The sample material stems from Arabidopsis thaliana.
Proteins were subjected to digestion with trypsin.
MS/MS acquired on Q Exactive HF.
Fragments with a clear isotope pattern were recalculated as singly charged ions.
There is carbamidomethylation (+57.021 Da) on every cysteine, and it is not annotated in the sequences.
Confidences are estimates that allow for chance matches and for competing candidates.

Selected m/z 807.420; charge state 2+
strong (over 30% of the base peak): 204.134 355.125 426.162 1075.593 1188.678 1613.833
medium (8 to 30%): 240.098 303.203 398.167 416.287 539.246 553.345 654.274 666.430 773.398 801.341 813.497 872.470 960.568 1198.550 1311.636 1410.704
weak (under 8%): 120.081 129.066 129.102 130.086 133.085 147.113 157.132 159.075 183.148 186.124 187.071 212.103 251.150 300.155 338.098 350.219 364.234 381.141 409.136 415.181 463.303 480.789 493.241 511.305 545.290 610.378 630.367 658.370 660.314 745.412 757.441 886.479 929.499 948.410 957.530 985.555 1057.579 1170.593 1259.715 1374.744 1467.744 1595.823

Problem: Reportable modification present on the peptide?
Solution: Yes, modified as follows: cyclisation to pyroglutamate on the N-terminus.

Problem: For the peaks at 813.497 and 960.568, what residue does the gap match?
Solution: The step is 147.071; phenylalanine (F) has residue mass 147.068 and matches it.

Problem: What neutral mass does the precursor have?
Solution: Neutral mass: 1612.825 Da; formula: (m/z − 1.00728) × 2.

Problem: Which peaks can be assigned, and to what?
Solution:
147.113 → y(1)
204.134 → y(2)
303.203 → y(3)
416.287 → y(4)
553.345 → y(5)
666.430 → y(6)
813.497 → y(7)
960.568 → y(8)
480.789 → y(8)++
1075.593 → y(9)
1188.678 → y(10)
1259.715 → y(11)
630.367 → y(11)++
1374.744 → y(12)
240.098 → b(2)
355.125 → b(3)
426.162 → b(4)
539.246 → b(5)
654.274 → b(6)
801.341 → b(7)
948.410 → b(8)
1198.550 → b(10)
1311.636 → b(11)
1410.704 → b(12)
129.102 → y(1)-H2O
130.086 → y(1)-NH3
186.124 → y(2)-H2O
1057.579 → y(9)-H2O
338.098 → b(3)-NH3
409.136 → b(4)-NH3
212.103 → a(2)
398.167 → a(4)
1613.833 → parent
159.075 → int. DA-CO
187.071 → int. DA
251.150 → int. LH
300.155 → int. DAL
350.219 → int. HLV
364.234 → int. LHL
415.181 → int. DALD
463.303 → int. LHLV
511.305 → int. FLHL
545.290 → int. FFLH
120.081 → imm(F)

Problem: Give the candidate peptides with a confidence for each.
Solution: [Gln->pyro-Glu]-QQDALDFFLHLVGK (99%)

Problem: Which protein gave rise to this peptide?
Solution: Ubiquitin carboxyl-terminal hydrolase 14 (UBP14, Q8L6Y1), residues 413 to 426 (shared; other genes: 3).

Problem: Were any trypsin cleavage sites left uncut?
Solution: No site was missed.

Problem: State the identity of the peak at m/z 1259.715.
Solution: The ion y(11) accounts for m/z 1259.715: the last 11 residues (ALDFFLHLVGK), charge 1+.

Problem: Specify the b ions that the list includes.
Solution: b2, b3, b4, b5, b6, b7, b8, b10, b11 and b12.